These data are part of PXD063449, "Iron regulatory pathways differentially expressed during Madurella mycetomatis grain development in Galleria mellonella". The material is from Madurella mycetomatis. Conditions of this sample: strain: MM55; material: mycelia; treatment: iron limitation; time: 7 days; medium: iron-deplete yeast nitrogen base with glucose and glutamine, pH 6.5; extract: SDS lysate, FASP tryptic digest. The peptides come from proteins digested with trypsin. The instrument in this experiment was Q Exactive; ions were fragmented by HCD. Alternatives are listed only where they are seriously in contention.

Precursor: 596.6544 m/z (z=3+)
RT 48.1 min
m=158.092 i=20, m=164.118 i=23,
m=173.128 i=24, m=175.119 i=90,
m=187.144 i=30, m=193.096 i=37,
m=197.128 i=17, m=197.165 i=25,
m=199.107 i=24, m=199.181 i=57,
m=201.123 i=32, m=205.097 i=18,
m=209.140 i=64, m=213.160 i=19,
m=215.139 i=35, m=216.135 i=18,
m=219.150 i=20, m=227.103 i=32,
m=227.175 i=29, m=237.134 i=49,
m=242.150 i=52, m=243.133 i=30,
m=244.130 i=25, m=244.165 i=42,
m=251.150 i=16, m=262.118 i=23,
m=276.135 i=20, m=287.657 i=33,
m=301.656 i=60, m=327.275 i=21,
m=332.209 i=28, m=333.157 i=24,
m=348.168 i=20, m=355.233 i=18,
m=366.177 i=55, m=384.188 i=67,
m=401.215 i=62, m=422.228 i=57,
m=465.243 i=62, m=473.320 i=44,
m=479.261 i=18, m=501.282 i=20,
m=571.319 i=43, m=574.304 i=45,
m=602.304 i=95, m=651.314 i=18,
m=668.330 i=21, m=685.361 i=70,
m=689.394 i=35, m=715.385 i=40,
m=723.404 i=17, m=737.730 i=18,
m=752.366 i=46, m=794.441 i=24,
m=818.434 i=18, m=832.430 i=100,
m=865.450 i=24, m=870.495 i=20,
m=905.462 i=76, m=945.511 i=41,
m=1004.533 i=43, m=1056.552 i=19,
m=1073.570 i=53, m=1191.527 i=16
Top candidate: HVLDHIQLFNAVPER (0.99)
PTMs: none
Elemental formula: C81H126N24O22
Theoretical neutral mass: 1786.9479 Da
Error: -3.6 ppm
Bonds covered: 10 of 14
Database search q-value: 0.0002
Organism: Madurella mycetomatis
Precursor neutral mass: 1786.941 Da
Stretches of unproven order: H1-V2, L3-D4, A11-V12, P13-E14
Explained peaks: 158.092 (y1-NH3) | 175.119 (y1) | 197.128 (int VP) | 199.107 (int PE-CO) | 209.140 (a2) | 213.160 (int VL) | 227.103 (int PE) | 237.134 (b2) | 242.150 (int IQ) | 251.150 (int HI) | 262.118 (int FN) | 301.656 (b5(2+)) | 332.209 (b3-H2O) | 333.157 (int FNA) | 355.233 (int IQL) | 366.177 (int LDH) | 384.188 (y3-NH3) | 401.215 (y3) | 422.228 (b7(2+)) | 465.243 (b4) | 479.261 (int LDHI) | 571.319 (y5) | 602.304 (b5) | 668.330 (y6-NH3) | 685.361 (y6) | 715.385 (b6) | 832.430 (y7) | 945.511 (y8) | 1056.552 (y9-NH3) | 1073.570 (y9)